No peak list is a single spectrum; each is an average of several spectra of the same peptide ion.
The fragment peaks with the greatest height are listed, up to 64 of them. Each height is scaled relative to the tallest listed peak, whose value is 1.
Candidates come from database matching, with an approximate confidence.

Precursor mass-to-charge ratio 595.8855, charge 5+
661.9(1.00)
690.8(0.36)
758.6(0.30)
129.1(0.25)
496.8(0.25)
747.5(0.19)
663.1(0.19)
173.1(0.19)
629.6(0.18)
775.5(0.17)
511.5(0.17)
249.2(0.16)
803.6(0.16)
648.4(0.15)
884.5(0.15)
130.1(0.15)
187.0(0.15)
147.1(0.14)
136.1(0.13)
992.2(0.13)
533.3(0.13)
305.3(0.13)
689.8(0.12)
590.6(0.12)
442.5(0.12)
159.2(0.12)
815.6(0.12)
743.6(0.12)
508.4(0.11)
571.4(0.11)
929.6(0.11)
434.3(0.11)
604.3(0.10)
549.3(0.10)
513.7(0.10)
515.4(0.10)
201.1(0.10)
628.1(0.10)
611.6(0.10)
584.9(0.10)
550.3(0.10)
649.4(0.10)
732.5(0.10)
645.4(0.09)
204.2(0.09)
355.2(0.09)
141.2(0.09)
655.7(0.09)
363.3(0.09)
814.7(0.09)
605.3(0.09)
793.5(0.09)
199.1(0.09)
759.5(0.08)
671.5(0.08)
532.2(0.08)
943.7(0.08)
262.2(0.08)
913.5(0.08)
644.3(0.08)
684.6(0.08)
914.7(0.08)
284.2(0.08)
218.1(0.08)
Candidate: GETNM[Oxidation]LLMSPGEALHSNGVHHVDVETGK
Confidence: 98%
Next best: none close
Elemental formula: C124H199N37O44S2
Explained intensity: 44%
Matched peaks: 147.1 -> y1 | 204.2 -> y2 | 305.3 -> y3 | 434.3 -> y4 | 533.3 -> y5 | 648.4 -> y6 | 747.5 -> y7 | 884.5 -> y8 | 758.6 -> y14 2+ | 943.7 -> y18 2+ | 992.2 -> y19 2+ | 661.9 -> y19 3+ | 690.8 -> y20 3+ | 187.0 -> b2 | 549.3 -> b5 | 775.5 -> b7 | 129.1 -> y1-H2O | 532.2 -> b5-NH3 | 644.3 -> b6-H2O | 159.2 -> a2

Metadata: The sample was sourced from Zea mays. MS/MS fragmentation: HCD. Fragments were measured at unit resolution, so match them within 0.5 m/z.